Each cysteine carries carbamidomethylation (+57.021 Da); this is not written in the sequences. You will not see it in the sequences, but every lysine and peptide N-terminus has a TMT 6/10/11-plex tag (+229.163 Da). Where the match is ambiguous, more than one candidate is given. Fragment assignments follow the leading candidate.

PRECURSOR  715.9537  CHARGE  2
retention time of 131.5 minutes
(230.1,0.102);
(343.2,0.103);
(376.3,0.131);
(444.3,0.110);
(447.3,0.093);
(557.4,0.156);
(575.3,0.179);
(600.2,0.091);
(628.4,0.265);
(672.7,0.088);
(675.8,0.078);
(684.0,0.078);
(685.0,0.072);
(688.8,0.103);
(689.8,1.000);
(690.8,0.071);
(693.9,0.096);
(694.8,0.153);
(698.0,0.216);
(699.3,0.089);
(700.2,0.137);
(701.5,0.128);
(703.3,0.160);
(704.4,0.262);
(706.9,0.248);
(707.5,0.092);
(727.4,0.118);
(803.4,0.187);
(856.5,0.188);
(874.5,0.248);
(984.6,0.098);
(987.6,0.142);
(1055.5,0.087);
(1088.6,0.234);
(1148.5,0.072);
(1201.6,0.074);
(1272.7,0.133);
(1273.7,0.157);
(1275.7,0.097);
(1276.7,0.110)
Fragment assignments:
b1+	343.2
y1+	376.3
b2+	444.3
y2+	447.3
b3+	557.4
y3+	575.3
b4+	628.4
y4+	704.4
precursor-H2O++	706.9
b5+	727.4
y5+	803.4
b6+	856.5
y6+	874.5
b7+	984.6
y7+	987.6
b8+	1055.5
y8+	1088.6
ID: LTLAVEQAK (99%)
Mods: only the fixed ones | Elemental formula: C59[13C]8H117N13[15N]2O18 | Calculated monoisotopic mass: 1429.8910 Da | Error: +1.3 ppm | Intensity explained: 46% | Bond coverage: 8 of 8 | Taxon: Mus musculus

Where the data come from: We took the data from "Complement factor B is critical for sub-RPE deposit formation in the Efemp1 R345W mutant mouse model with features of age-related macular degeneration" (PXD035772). organism=Mus musculus. Proteins were subjected to digestion with trypsin. Which instrument and fragmentation? Orbitrap Fusion Lumos and CID. Fragments were measured at unit resolution, so match them within 0.5 m/z.